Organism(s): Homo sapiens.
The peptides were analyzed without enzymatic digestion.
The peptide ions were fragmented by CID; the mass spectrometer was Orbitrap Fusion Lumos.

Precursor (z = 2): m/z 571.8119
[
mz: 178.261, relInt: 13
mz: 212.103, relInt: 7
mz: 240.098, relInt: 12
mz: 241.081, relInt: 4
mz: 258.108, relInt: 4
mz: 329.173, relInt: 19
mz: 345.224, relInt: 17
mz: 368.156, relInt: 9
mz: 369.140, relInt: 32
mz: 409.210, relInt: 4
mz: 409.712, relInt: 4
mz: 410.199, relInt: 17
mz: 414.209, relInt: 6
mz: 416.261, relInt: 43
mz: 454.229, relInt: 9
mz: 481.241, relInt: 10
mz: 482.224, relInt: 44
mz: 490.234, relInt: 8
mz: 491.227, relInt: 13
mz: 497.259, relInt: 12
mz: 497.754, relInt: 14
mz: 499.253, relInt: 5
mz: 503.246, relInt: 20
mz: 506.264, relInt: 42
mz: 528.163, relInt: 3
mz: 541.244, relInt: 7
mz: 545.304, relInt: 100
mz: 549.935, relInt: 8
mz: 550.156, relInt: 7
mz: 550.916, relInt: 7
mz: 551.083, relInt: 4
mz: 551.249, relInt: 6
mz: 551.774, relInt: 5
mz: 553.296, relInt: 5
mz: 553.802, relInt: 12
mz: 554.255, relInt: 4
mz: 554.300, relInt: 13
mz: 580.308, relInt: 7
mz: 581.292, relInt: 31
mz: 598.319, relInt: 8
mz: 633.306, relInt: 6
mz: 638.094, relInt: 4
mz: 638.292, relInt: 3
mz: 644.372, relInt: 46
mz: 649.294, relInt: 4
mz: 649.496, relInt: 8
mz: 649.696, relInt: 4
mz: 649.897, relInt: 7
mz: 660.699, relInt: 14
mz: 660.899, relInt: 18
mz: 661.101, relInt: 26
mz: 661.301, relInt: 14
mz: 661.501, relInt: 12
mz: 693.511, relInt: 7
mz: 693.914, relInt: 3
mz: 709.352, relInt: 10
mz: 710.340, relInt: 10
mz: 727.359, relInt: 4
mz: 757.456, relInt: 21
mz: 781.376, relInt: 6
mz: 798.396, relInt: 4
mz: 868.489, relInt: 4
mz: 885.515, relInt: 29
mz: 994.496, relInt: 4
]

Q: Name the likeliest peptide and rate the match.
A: QEQLVEAGRL (99%)

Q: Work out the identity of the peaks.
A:
- b2-H2O+, 240.098
- b2-NH3+, 241.081
- b2+, 258.108
- y3+, 345.224
- b3-H2O+, 368.156
- b3-NH3+, 369.140
- int(EAGR), 414.209
- y4+, 416.261
- b4-H2O+, 481.241
- b4-NH3+, 482.224
- b9-H2O++, 497.259
- b9-NH3++, 497.754
- b4+, 499.253
- b9++, 506.264
- y5+, 545.304
- b5-H2O+, 580.308
- b5-NH3+, 581.292
- b5+, 598.319
- y6+, 644.372
- b6-H2O+, 709.352
- b6-NH3+, 710.340
- b6+, 727.359
- y7+, 757.456
- b7-NH3+, 781.376
- b7+, 798.396
- y8-NH3+, 868.489
- y8+, 885.515
- b9-NH3+, 994.496

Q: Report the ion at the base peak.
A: m/z 545.304 is due to y5+, that is, the last 5 residues (EAGRL), charge 1+.

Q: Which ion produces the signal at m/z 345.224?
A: m/z 345.224: y3+, the last 3 residues (GRL), charge 1+.